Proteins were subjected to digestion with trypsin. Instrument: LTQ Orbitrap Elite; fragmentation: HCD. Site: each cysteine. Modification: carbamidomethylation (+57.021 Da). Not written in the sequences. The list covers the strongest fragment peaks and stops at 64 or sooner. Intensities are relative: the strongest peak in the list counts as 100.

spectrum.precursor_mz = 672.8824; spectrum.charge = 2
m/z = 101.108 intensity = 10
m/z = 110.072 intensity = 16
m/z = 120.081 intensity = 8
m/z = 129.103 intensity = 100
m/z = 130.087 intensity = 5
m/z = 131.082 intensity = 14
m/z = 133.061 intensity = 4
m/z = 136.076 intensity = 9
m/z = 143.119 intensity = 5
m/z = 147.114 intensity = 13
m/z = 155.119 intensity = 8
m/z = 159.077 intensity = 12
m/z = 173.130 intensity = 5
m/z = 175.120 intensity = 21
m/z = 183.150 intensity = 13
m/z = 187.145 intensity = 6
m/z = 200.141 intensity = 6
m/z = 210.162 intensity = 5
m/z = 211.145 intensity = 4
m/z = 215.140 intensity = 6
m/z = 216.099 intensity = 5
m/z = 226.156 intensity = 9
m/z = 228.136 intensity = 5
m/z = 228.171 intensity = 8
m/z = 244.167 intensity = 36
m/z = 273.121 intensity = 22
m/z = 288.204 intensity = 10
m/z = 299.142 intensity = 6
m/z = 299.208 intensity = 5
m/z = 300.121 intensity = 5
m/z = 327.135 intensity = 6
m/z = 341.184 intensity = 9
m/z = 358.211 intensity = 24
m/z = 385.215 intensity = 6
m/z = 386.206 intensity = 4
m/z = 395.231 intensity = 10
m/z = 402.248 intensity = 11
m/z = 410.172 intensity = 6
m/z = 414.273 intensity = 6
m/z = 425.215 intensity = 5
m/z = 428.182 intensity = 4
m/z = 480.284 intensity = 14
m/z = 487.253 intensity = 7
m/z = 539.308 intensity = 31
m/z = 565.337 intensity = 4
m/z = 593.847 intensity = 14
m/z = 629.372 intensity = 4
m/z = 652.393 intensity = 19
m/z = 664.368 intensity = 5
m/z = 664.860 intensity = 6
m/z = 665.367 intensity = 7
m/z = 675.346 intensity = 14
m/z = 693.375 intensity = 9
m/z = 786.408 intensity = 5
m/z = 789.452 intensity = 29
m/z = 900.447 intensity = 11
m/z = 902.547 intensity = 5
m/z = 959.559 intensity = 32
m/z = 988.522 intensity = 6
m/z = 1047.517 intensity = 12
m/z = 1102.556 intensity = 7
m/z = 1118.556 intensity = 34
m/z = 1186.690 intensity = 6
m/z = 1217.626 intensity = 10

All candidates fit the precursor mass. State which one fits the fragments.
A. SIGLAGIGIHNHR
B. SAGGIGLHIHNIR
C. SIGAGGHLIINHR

B
Matched b and y ions by option: 2 for A, 18 for B and 9 for C.

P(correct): 0.99
Peak assignments:
mz,ion
110.072,imm H
131.082,a2
159.077,b2
175.120,y1
200.141,internal NI-CO
216.099,b3
228.136,internal NI
273.121,b4
288.204,y2
358.211,a5
386.206,b5
395.231,y6++
402.248,y3
425.215,b6-H2O
480.284,y8++
539.308,y4
565.337,y10++
593.847,y11++
629.372,y12++
652.393,y5
664.368,p-NH3++
693.375,b8
789.452,y6
959.559,y8
1186.690,y11